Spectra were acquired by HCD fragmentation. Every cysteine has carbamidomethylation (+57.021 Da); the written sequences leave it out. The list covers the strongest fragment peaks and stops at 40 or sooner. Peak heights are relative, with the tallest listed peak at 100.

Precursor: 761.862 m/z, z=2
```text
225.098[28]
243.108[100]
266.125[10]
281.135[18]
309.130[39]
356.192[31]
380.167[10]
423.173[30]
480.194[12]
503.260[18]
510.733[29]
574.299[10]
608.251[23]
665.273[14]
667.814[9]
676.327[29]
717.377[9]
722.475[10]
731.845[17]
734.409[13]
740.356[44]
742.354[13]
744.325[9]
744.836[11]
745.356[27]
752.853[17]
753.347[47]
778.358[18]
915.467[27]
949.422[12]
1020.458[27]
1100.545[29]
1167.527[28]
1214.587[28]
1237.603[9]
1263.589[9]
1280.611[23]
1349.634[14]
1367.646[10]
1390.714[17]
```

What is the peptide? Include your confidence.
(carb)-GAHNGQGLGNAFLSH
Confidence in the match: 99%

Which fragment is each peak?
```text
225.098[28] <y2-H2O>
243.108[100] <y2>
266.125[10] <n/a>
281.135[18] <a3>
309.130[39] <b3>
356.192[31] <y3>
380.167[10] <internal-AHNG>
423.173[30] <b4>
480.194[12] <b5>
503.260[18] <y4>
510.733[29] <b11 2+>
574.299[10] <y5>
608.251[23] <b6>
665.273[14] <b7>
667.814[9] <y13-NH3 2+>
676.327[29] <y13 2+>
717.377[9] <n/a>
722.475[10] <n/a>
731.845[17] <n/a>
734.409[13] <n/a>
740.356[44] <n/a>
742.354[13] <n/a>
744.325[9] <n/a>
744.836[11] <n/a>
745.356[27] <y7>
752.853[17] <prec-H2O 2+>
753.347[47] <prec-NH3 2+>
778.358[18] <b8>
915.467[27] <y9>
949.422[12] <b10>
1020.458[27] <b11>
1100.545[29] <y11>
1167.527[28] <b12>
1214.587[28] <y12>
1237.603[9] <n/a>
1263.589[9] <b13-NH3>
1280.611[23] <b13>
1349.634[14] <b14-H2O>
1367.646[10] <b14>
1390.714[17] <n/a>
```